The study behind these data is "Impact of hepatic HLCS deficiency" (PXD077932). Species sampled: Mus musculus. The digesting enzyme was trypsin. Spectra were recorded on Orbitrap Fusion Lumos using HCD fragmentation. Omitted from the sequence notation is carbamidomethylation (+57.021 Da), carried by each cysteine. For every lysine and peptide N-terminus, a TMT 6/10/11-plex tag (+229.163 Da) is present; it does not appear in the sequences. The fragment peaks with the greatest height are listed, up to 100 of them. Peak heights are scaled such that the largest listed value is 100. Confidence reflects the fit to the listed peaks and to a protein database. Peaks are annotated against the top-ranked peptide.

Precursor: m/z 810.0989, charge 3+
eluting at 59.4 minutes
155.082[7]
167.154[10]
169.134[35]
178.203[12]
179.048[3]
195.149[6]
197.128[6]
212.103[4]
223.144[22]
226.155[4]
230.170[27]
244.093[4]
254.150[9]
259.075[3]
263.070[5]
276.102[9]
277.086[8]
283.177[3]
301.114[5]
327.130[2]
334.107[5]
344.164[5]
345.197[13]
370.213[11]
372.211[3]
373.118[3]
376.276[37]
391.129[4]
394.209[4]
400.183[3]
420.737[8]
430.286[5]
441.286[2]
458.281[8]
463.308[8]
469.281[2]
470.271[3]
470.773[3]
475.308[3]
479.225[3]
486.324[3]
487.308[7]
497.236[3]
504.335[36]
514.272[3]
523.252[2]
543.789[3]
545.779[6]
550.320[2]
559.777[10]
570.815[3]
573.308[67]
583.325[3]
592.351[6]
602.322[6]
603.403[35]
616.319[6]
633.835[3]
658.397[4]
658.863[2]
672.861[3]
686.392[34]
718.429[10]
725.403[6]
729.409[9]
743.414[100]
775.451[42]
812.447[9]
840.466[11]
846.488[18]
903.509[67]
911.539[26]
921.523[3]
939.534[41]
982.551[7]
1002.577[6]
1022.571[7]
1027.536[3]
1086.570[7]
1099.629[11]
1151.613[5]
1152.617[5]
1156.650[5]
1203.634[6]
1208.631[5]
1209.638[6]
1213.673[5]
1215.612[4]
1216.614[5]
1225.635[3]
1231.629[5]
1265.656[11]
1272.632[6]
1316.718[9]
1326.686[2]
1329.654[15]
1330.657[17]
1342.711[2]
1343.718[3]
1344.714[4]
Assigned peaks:
* 155.08 = internal GP
* 169.13 = internal PV-CO
* 197.13 = internal PV
* 212.10 = internal GGP
* 230.17 = cleaved tag
* 244.09 = internal EGG
* 254.15 = internal GPV
* 259.08 = internal M[Oxidation]E-H2O
* 277.09 = internal M[Oxidation]E
* 301.11 = internal GAGD
* 334.11 = internal M[Oxidation]EG
* 344.16 = internal PVM[Oxidation]
* 345.20 = b1
* 376.28 = y1
* 391.13 = internal M[Oxidation]EGG
* 400.18 = internal GDVQ
* 430.29 = a2
* 458.28 = b2
* 486.32 = y2-H2O
* 487.31 = y2-NH3
* 497.24 = internal PVGAGD
* 504.34 = y2
* 550.32 = y9²⁺
* 573.31 = b3
* 603.40 = y3
* 658.40 = a4
* 686.39 = b4
* 718.43 = y4
* 725.40 = b5-H2O
* 743.41 = b5
* 775.45 = y5
* 840.47 = b6
* 846.49 = y6
* 903.51 = y7
* 911.54 = a7
* 921.52 = b7-H2O
* 939.53 = b7
* 1002.58 = y8
* 1022.57 = b8-CH4SO
* 1086.57 = b8
* 1099.63 = y9
* 1151.61 = b9-CH4SO
* 1152.62 = b9-CH4SO M+1
* 1156.65 = y10
* 1208.63 = b10-CH4SO
* 1209.64 = b10-CH4SO M+1
* 1213.67 = y11
* 1215.61 = b9
* 1265.66 = b11-CH4SO
* 1272.63 = b10
* 1329.65 = b11
* 1330.66 = b11 M+1
* 1342.71 = y12
* 1343.72 = y12 M+1
* 1344.71 = y12 M+2
Candidate: DIDLGPVM[Oxidation]EGGPVGAGDVQK, very strong, 99%
Mods: oxidation on M8; Chemical formula: C99[13C]8H176N24[15N]2O35S; Calculated monoisotopic mass: 2427.2721 Da; Precursor mass error: +1.1 ppm; Bond coverage: 19 of 19; Source protein: Transport and Golgi organization protein 1 homolog (Mia3, Q8BI84); Location: 1135-1154; Organism: Mus musculus; Precursor neutral mass: 2427.275 Da; Residues whose order the peaks leave open: none